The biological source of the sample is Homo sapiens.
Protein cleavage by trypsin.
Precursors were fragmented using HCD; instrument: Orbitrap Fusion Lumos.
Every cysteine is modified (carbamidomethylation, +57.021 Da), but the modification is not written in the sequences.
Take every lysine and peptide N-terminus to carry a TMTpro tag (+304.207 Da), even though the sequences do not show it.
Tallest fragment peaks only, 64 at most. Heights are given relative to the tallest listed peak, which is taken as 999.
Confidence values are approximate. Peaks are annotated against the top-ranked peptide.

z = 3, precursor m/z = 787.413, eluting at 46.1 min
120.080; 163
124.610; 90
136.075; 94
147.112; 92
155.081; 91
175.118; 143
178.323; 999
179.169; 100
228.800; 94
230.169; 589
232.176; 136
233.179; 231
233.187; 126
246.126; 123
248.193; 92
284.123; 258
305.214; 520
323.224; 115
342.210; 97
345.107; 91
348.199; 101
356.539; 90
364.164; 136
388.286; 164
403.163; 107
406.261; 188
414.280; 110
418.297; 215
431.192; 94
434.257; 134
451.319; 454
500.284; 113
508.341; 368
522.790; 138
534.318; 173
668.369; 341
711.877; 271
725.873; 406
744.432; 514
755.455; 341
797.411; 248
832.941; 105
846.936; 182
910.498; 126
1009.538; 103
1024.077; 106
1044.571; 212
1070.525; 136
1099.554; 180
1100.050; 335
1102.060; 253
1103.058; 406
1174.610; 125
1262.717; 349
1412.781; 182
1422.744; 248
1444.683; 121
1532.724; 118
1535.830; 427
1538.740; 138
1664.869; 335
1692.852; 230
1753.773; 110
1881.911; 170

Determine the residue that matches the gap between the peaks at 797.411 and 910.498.
A residue mass of 113.084, that of leucine or isoleucine (L/I), matches the observed gap of 113.087.

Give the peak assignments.
451.319 y(1) +K | 508.341 y(2) +G | 668.369 y(3) +C | 797.411 y(4) +E | 910.498 y(5) +I | 1070.525 y(6) +C | 406.261 b(1) +T | 534.318 b(2) +Q | 1044.571 b(7) | 522.790 b(7)²⁺ | 725.873 b(10)²⁺ +FVC | 1692.852 b(12) +IE | 846.936 b(12)²⁺ | 744.432 b(4)-NH3 | 1174.610 b(8)-NH3 | 1664.869 a(12) | 284.123 internal PGE | 403.163 internal CIE | 431.192 internal PGEF | 120.080 imm F | 305.214 cleaved tag

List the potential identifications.
TQARPGEFVCIECGK
Assignment confidence: confident

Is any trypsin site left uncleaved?
Missed sites: 0.